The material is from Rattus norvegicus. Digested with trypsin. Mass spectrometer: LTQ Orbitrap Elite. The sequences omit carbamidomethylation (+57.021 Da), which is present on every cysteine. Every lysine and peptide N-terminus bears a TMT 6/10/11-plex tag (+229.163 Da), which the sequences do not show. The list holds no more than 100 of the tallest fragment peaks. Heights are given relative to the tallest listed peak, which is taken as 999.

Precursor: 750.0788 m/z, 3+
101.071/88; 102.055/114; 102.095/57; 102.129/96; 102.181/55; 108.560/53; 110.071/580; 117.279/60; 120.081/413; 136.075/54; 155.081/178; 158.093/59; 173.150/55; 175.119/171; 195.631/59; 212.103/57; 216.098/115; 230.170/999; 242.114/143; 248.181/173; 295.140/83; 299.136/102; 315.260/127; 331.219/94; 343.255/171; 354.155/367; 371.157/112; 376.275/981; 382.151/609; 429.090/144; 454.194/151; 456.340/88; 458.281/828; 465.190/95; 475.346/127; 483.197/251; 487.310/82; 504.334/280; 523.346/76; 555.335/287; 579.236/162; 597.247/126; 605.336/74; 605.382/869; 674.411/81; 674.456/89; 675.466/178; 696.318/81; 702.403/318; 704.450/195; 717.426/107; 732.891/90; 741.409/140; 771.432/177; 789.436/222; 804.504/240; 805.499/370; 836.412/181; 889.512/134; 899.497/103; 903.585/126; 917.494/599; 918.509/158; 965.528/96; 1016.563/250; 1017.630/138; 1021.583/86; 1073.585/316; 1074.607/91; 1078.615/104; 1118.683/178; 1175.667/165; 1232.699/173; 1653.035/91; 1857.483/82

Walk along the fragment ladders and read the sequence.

In neutral form, the 3+ precursor at m/z 750.0788 has a mass of 2247.215 Da.

For the y series, read from the C-terminus and start from water plus a proton (19.018):
y1 376.275: +357.257 = K(+229.16)
y2 504.334: +128.059 = Q
y3 605.382: +101.048 = T
y4 704.450: +99.068 = V
y5 805.499: +101.049 = T
y7 1021.583: +216.084 = possibly D + T, or E + S (order not shown)
Spacing between the final y ion and MH+: 1226.64 = an open gap

b series, reading in from the N-terminus, initial value a proton (1.007):
b1 343.255: +342.248 = L/I with the terminal +229.16
b2 458.281: +115.026 = D
b3 555.335: +97.054 = P
b4 702.403: +147.068 = F
b5 789.436: +87.033 = S
b6 917.494: +128.058 = Q
b7 1016.563: +99.069 = V
b8 1073.585: +57.022 = G

Across the two ladders, b 1073.585 to the complement of y 1021.583: 154.06 = possibly G + P (order not shown)

That gives LDPFSQVG[154.06 Da][216.084 Da]TVTQK; these steps do not settle the rest. Any L could be I.

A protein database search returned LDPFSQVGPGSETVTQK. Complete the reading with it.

PG accounts for the 154.06 gap (calc. 154.074).
SE accounts for the 216.084 gap (calc. 216.075).
Its calculated mass is 2247.215 Da, and the precursor gives 2247.215.

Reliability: 0.99
What each peak is:
  101.071 Imm-Q
  102.055 Imm-E
  120.081 Imm-F
  155.081 int GP
  212.103 int GPG
  216.098 int SQ
  230.170 cleaved tag
  242.114 int PGS
  299.136 int GPGS
  315.260 a1
  343.255 b1
  371.157 int PGSE
  376.275 y1
  458.281 b2
  487.310 y2-NH3
  504.334 y2
  555.335 b3
  605.382 y3
  674.411 a4
  702.403 b4
  704.450 y4
  771.432 b5-H2O
  789.436 b5
  805.499 y5
  917.494 b6
  1016.563 b7
  1021.583 y7
  1073.585 b8